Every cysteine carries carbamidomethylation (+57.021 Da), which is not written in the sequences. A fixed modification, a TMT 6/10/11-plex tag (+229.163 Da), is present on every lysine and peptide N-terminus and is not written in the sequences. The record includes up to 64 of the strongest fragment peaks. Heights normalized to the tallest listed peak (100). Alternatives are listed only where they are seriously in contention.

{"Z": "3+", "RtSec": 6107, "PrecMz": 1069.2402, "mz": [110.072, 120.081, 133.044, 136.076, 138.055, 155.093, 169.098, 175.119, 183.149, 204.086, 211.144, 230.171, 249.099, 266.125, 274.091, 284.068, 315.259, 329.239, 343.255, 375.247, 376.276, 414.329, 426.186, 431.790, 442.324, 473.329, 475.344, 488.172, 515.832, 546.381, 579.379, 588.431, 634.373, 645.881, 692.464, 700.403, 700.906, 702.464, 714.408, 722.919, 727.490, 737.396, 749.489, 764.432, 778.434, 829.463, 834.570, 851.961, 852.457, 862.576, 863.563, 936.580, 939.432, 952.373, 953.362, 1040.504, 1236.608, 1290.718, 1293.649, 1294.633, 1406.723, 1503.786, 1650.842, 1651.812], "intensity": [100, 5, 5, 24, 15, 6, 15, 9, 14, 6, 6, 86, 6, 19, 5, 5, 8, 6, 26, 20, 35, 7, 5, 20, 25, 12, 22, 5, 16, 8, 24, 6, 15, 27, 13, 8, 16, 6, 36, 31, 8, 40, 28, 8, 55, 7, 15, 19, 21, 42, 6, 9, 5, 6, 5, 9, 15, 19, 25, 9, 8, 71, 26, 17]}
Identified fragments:
* 175.12 = y1 +R
* 737.40 = y6
* 1040.50 = y9 +TSD
* 1236.61 = y11 +PV
* 1293.65 = y12 +G
* 1406.72 = y13 +L
* 1503.79 = y14 +P
* 1650.84 = y15 +F
* 343.26 = b1 +L
* 442.32 = b2 +V
* 579.38 = b3 +H
* 692.46 = b4 +L
* 749.49 = b5 +G
* 375.25 = b5++
* 862.58 = b6 +L
* 431.79 = b6++
* 515.83 = b8++ +PA
* 645.88 = b10++ +ME
* 714.41 = b11++ +H
* 778.43 = b12++ +Q
* 851.96 = b13++ +F
* 315.26 = a1
* 414.33 = a2
* 169.10 = int. PA
* 183.15 = int. LP-CO
* 211.14 = int. LP
* 266.13 = int. HQ
* 110.07 = H immonium
* 120.08 = F immonium
* 136.08 = Y immonium
* 230.17 = tag ion
* 852.46 = b13++ isotope
Proposed sequence: LVHLGLPAMEHQFPLGPVTSDTQGLYR
Estimated probability: 99%
Molecular formula: C143[13C]4H230N37[15N]O40S
Theoretical neutral mass: 3204.6957 Da
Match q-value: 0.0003
Protein: Ig-like domain-containing protein (A1BG, A0ABI8APP3)
Position in protein: 69-95

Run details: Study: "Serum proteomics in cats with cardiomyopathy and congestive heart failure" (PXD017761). The biological material was derived from Felis catus. Conditions of this sample: material: serum. Cleavage enzyme: trypsin. The instrument used was Q Exactive.